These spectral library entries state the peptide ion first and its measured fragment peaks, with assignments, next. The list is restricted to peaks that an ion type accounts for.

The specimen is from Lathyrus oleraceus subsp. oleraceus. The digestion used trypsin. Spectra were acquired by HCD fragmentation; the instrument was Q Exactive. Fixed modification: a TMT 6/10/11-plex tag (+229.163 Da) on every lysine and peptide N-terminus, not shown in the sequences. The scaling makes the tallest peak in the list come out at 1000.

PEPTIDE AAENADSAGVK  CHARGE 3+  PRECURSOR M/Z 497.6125
141.066,57 <internal SA-18>
159.076,77 <internal SA>
175.071,25 <internal DS-28>
185.056,69 <internal DS-18>
186.087,32 <internal NA>
187.072,37 <internal AD>
203.066,50 <internal DS>
216.098,34 <internal SAG>
230.170,458 <cleaved tag>
273.212,106 <a1>
301.207,278 <b1>
344.249,119 <a2>
359.249,30 <y1-17>
372.244,677 <b2>
376.275,1000 <y1>
473.292,126 <a3>
475.344,265 <y2>
501.287,719 <b3>
532.366,768 <y3>
587.335,119 <a4>
597.319,67 <b4-18>
598.301,36 <b4-17>
603.403,126 <y4>
615.330,900 <b4>
658.373,82 <a5>
668.356,33 <b5-18>
669.341,26 <b5-17>
686.367,170 <b5>
690.435,82 <y5>
784.366,28 <b6-17>
801.394,227 <b6>
870.415,120 <b7-18>
888.427,36 <b7>
Chance of being right: 0.99

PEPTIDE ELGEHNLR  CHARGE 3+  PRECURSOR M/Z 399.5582
110.072,1000 <H immonium>
112.087,47 <R-17 immonium>
158.092,100 <y1-17>
175.119,543 <y1>
200.139,150 <internal NL-28>
228.134,41 <internal NL>
230.170,367 <cleaved tag>
252.109,59 <internal HN>
270.155,84 <y4^2>
271.176,36 <y2-17>
288.203,180 <y2>
331.217,125 <a1>
359.212,417 <b1>
385.219,48 <y3-17>
402.246,268 <y3>
472.297,198 <b2>
529.318,292 <b3>
539.302,188 <y4>
630.367,180 <a4>
658.360,144 <b4>
725.365,46 <y6>
Chance of being right: 0.99